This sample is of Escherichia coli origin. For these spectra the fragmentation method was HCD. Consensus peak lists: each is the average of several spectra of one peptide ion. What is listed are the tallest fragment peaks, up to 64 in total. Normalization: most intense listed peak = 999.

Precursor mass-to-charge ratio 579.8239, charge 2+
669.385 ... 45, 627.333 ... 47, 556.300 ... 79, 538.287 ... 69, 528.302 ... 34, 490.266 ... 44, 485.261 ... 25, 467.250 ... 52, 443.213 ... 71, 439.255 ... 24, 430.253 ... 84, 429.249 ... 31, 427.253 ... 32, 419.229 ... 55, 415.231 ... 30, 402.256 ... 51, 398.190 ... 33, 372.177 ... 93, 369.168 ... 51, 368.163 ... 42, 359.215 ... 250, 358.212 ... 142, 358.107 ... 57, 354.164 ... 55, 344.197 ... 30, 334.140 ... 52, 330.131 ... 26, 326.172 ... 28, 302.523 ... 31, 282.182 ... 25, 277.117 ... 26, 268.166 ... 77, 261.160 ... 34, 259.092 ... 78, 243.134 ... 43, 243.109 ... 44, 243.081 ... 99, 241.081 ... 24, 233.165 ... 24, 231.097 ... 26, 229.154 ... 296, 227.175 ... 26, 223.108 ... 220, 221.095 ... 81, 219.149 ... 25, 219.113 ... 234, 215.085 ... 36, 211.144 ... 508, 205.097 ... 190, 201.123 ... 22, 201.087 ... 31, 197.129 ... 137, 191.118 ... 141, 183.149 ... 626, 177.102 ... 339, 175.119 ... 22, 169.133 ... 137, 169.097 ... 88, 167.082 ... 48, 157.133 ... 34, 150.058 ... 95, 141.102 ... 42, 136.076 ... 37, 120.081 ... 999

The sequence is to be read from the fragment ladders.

Neutral precursor mass: 1157.633 Da, from m/z 579.8239 at charge 2+.

y series, read from the C-terminus, beginning at water plus a proton (19.018):
y2 223.108: +204.090 = tentatively F + G, order unknown
y4 419.229: +196.121 = tentatively P + V, order unknown
y5 490.266: +71.037 = A
MH+ exceeds the last y ion by 668.37, corresponding to a gap, not read here

The b-ion series, read from the N-terminus, with a start of 1.007 (one proton):
b2 259.092: +258.085 = perhaps E + E
b3 372.177: +113.085 = L/I
b4 485.261: +113.084 = L/I
b5 556.300: +71.039 = A
b6 669.385: +113.085 = L/I

Together the steps give [258.085 Da]LLALA[196.121 Da][204.090 Da], with each open stretch written as its mass. Mass does not tell L from I, so L stands for either.

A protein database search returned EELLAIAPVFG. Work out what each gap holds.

- EE: calculated 258.085, observed 258.085
- PV: calculated 196.121, observed 196.121
- FG: calculated 204.090, observed 204.090
The whole peptide comes to 1157.633 Da, against 1157.633 measured.

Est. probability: 99%
Explained peaks: 120.081 F immonium, 205.097 y2-H2O, 223.108 y2, 231.097 a2, 241.081 b2-H2O, 259.092 b2, 268.166 int APV, 282.182 int IAP, 344.197 int PVF, 354.164 b3-H2O, 372.177 b3, 415.231 int APVF, 419.229 y4, 427.253 int ELLA, 467.250 b4-H2O, 485.261 b4, 490.266 y5, 528.302 a5, 538.287 b5-H2O, 556.300 b5, 669.385 b6